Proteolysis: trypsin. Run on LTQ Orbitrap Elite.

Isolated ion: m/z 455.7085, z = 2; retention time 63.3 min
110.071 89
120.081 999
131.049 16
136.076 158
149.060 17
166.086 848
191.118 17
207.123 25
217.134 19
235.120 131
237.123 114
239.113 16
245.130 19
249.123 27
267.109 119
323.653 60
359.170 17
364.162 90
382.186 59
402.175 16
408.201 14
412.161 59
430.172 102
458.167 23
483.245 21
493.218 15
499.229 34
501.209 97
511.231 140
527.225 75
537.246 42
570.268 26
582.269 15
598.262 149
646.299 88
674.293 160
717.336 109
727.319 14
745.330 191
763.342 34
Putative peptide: FPHEYAF, almost certain, 99%
Calculated mass: 909.4021 Da
Matched intensity: 92%
Backbone bonds with an ion: 6 of 6
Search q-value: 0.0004
Peptide ends: one end was not made by the enzyme
Fragment matches:
mz,ion
166.086,y(1) +F
237.123,y(2) +A
763.342,y(6)
245.130,b(2) +FP
382.186,b(3) +H
511.231,b(4) +E
674.293,b(5) +Y
745.330,b(6) +A
493.218,b(4)-H2O
727.319,b(6)-H2O
364.162,b(6)-H2O++
217.134,a(2)
646.299,a(5)
717.336,a(6)
207.123,internal-PH-CO
235.120,internal-PH
239.113,internal-HE-CO
267.109,internal-HE
412.161,internal-HEY-H2O
430.172,internal-HEY
501.209,internal-HEYA
527.225,internal-PHEY
598.262,internal-PHEYA
110.071,imm H
120.081,imm F
136.076,imm Y